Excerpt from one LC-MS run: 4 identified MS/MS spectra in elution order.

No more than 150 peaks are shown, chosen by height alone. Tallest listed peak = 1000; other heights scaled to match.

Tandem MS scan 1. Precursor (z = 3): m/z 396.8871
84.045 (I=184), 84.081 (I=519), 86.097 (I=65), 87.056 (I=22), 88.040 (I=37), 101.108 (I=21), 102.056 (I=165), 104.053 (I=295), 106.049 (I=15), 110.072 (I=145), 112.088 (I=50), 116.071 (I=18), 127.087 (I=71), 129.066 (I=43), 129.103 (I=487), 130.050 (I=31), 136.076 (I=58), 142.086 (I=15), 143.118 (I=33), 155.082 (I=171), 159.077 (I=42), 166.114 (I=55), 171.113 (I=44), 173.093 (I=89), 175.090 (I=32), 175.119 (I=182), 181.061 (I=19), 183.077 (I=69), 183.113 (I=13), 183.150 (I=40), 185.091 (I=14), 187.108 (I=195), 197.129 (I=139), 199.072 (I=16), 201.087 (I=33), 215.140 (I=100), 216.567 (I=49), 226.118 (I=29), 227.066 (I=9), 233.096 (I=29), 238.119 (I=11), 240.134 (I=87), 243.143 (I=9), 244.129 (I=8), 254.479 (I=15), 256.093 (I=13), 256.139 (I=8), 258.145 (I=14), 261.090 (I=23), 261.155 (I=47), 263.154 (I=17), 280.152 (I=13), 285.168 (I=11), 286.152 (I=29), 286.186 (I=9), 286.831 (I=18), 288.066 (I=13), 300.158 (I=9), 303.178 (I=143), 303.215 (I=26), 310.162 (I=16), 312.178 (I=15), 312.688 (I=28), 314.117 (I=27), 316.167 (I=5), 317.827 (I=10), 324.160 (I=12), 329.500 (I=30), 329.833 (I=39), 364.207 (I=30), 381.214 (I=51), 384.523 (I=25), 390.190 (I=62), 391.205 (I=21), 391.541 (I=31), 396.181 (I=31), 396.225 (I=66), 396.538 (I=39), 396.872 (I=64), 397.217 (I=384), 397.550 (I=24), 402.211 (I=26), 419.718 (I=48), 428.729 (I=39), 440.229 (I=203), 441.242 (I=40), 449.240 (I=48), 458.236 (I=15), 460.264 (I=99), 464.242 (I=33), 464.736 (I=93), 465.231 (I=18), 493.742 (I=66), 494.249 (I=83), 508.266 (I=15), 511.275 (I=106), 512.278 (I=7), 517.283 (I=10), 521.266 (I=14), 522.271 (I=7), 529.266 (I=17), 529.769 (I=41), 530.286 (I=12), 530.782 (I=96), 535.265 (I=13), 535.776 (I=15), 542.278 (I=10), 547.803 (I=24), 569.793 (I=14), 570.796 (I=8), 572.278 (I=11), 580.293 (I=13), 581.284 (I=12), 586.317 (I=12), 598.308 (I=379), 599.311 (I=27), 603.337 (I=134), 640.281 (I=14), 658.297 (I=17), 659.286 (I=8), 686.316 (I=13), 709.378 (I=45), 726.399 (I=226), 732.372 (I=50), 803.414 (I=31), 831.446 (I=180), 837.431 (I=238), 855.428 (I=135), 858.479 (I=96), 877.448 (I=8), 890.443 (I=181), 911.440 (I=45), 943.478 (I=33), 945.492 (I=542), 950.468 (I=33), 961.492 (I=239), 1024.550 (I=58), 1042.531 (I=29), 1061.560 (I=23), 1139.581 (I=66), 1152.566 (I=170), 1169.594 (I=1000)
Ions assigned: imm E-H2O at 84.045, imm K-NH3 at 84.081, a1 at 101.108, imm E at 102.056, imm H at 110.072, imm R-NH3 at 112.088, y1-H2O at 129.103, imm Y at 136.076, y2-NH3 at 286.186, y2 at 303.215, precursor-NH3 3+ at 391.205, y6 2+ at 402.211, y9 2+ at 530.782, b6 at 586.317, y4 at 603.337, y5 at 732.372, y6 at 803.414, y7 at 890.443, y8-H2O at 943.478, y8 at 961.492, b9-H2O at 1024.550, b9 at 1042.531
Candidate: KVASAEYHRK
Certainty: 90%
Modified residues: none
Order not fixed by the main ion series: Y7-H8

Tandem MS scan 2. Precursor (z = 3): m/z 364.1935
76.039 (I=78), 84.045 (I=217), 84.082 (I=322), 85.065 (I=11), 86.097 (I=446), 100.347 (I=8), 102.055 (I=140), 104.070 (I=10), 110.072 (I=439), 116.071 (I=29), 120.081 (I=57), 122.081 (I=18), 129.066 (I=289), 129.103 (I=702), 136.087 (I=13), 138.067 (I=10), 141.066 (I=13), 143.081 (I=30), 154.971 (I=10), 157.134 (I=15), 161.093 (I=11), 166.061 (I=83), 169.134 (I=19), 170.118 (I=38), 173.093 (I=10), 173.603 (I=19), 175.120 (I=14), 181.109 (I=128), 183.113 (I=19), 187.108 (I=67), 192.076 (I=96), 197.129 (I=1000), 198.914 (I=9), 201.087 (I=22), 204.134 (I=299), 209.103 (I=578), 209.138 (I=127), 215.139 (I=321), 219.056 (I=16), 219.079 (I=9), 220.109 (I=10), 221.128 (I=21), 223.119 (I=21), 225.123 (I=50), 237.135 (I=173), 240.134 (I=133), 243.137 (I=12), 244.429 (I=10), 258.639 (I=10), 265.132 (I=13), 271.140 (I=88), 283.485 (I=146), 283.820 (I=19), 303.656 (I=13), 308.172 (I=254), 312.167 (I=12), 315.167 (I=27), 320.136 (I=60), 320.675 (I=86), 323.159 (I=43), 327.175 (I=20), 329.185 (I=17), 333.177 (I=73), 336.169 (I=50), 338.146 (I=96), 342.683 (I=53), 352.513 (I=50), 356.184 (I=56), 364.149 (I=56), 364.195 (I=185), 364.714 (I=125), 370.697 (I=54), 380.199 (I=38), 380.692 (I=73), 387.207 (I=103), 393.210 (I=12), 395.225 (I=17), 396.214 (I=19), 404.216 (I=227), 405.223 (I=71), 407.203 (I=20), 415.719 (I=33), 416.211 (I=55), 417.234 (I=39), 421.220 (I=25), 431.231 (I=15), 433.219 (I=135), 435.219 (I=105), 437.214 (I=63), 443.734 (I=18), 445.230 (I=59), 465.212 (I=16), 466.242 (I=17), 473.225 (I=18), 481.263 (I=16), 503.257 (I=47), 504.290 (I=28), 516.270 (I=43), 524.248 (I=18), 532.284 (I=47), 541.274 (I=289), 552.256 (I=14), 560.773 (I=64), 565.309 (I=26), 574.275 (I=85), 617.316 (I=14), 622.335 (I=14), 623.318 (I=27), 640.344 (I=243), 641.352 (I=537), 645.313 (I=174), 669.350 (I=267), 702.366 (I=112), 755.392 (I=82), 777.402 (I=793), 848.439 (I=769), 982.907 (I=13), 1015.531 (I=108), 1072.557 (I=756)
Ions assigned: y1 at 76.039, imm E-H2O at 84.045, imm K-NH3 at 84.082, imm L/I at 86.097, a1 at 102.055, imm H at 110.072, int AE-CO at 173.093, int AH-CO at 181.109, y2-NH3 at 187.108, int AE at 201.087, y2 at 204.134, int AH at 209.103, int HV-CO at 209.138, a2 at 215.139, b2-H2O at 225.123, int HV at 237.135, b2 at 243.137, y5 2+ at 271.140, y8 3+ at 283.485, y8 3+ isotope at 283.820, int AHV at 308.172, y3-H2O at 315.167, int HAE-H2O at 320.136, y6 2+ at 320.675, y3 at 333.177, int HAE at 338.146, precursor 3+ at 364.195, b7-H2O 2+ at 370.697, y7-H2O 2+ at 380.199, y7-NH3 2+ at 380.692, y4 at 404.216, y4 isotope at 405.223, y8-H2O 2+ at 415.719, y8-NH3 2+ at 416.211, b4-H2O at 433.219, b8-H2O 2+ at 435.219, int VHAE at 437.214, int AHVH at 445.230, int HAEK at 466.242, y9 2+ at 481.263, y5-NH3 at 524.248, b5-H2O at 532.284, y5 at 541.274, y6-H2O at 622.335, y6-NH3 at 623.318, y6 at 640.344, b6-H2O at 669.350, y7 at 777.402, y8 at 848.439, b9 at 1015.531
Candidate: EIAHVHAEKG
Certainty: 99%
Modified residues: none
Order not fixed by the main ion series: none

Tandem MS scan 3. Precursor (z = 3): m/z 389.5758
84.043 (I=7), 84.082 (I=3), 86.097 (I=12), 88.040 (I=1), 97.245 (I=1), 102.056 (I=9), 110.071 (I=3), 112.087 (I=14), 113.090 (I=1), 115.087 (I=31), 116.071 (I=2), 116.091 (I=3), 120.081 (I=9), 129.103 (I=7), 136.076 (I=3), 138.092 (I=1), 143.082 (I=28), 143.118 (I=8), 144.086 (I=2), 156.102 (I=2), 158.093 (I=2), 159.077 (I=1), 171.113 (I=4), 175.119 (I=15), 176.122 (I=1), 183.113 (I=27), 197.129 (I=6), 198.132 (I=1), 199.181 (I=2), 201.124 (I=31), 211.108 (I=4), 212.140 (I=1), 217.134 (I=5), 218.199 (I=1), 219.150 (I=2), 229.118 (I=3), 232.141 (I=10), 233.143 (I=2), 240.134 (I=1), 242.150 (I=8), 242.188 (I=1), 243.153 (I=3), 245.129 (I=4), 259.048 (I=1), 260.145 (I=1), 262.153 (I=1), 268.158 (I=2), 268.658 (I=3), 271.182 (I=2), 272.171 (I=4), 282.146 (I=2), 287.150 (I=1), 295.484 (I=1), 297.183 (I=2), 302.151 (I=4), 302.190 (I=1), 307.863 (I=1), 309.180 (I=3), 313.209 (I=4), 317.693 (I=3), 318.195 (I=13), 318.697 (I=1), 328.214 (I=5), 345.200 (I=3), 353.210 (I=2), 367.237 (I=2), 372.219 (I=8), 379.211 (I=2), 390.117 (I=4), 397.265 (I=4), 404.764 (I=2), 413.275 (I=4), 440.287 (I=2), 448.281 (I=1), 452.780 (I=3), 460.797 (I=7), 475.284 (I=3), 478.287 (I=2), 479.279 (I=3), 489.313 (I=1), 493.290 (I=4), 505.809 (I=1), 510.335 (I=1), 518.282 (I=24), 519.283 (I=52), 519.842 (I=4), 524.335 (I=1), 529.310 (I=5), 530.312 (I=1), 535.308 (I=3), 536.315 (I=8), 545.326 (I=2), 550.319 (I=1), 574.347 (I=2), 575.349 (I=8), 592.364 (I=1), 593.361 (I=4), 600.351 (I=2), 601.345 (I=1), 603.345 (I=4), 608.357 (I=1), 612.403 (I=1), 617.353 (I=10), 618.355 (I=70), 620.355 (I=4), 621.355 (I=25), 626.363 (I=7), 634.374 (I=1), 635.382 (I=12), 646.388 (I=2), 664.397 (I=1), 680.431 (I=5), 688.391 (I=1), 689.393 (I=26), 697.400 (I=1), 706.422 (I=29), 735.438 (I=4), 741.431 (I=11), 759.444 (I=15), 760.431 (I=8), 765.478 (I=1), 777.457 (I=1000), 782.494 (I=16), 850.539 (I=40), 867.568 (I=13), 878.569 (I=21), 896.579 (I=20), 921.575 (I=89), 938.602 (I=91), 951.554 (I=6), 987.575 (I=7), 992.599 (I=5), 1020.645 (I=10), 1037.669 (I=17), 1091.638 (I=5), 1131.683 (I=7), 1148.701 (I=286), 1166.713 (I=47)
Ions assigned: imm E-H2O at 84.043, imm L/I at 86.097, a1 at 102.056, imm R-NH3 at 112.087, imm R-NH3 isotope at 113.090, y1-NH3 at 158.093, y1 at 175.119, y1 isotope at 176.122, a2 at 201.124, b2-H2O at 211.108, b2 at 229.118, y4 2+ at 271.182, y2 at 272.171, b3-H2O at 282.146, y6-NH3 2+ at 397.265, b8 2+ at 448.281, y4-NH3 at 524.335, b6-H2O at 608.357, b6 at 626.363, y5-NH3 at 680.431, y7-NH3 at 850.539, y7 at 867.568, y8-NH3 at 921.575, y8 at 938.602, b9 at 992.599, y9-NH3 at 1020.645, y9 at 1037.669, precursor at 1166.713
Candidate: EVAGLRLRPR
Certainty: 90%
Modified residues: none
Order not fixed by the main ion series: G4-R6, L7-R8

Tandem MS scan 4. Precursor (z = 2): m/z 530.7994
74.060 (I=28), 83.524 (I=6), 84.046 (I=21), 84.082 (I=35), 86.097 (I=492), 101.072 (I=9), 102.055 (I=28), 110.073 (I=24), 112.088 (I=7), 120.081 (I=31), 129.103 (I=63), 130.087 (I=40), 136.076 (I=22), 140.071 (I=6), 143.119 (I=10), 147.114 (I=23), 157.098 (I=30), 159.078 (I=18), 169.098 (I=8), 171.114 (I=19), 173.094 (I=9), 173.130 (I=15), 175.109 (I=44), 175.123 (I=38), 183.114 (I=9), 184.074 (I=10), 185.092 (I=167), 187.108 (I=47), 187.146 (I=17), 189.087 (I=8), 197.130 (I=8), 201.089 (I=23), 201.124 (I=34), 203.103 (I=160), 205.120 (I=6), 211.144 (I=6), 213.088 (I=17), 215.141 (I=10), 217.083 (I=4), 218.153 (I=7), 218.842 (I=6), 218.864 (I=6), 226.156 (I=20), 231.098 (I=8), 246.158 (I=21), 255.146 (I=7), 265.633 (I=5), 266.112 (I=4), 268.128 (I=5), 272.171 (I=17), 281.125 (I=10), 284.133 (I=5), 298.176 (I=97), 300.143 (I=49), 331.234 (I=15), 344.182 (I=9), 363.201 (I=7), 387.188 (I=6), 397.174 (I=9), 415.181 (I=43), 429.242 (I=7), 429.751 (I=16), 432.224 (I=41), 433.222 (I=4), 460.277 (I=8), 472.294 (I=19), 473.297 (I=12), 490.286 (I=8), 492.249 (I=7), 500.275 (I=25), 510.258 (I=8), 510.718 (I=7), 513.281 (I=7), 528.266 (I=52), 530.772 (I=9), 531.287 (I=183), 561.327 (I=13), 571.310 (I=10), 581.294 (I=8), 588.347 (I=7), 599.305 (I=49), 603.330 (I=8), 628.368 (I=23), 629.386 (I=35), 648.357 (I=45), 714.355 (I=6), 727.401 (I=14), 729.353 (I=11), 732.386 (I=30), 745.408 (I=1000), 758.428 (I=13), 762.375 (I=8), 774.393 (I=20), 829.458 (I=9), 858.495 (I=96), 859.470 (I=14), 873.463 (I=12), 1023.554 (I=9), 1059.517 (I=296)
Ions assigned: a1 at 74.060, imm E-H2O at 84.046, imm K-NH3 at 84.082, imm L/I at 86.097, imm E at 102.055, y1-H2O at 129.103, y1-NH3 at 130.087, y1 at 147.114, a2 at 175.109, b2-H2O at 185.092, int TI-CO at 187.146, int ST at 189.087, int TI-H2O at 197.130, y2-NH3 at 201.124, b2 at 203.103, int IP at 211.144, int TE-H2O at 213.088, int TI at 215.141, y2 at 218.153, int TE at 231.098, b3-H2O at 298.176, y3 at 331.234, int TEL at 344.182, int PSTE at 415.181, y8 2+ at 429.751, y4 at 460.277, b5 at 500.275, int PSTEL at 528.266, y5 at 561.327, int PSTELA at 599.305, y6 at 648.357, y7-H2O at 727.401, y7 at 745.408, y8 at 858.495
Candidate: TTIPSTELAK
Certainty: 99%
Modified residues: none
Order not fixed by the main ion series: none

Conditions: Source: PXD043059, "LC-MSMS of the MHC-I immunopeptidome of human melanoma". The sample was taken from Homo sapiens. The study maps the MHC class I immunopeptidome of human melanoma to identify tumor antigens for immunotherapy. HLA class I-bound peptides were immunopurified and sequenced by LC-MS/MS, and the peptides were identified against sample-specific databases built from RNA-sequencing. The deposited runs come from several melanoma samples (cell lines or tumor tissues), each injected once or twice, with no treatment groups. Experimental condition: extract: MHC class I immunoprecipitated peptides. No enzymatic digestion preceded the measurement of these peptides. Instrument used: orbitrap.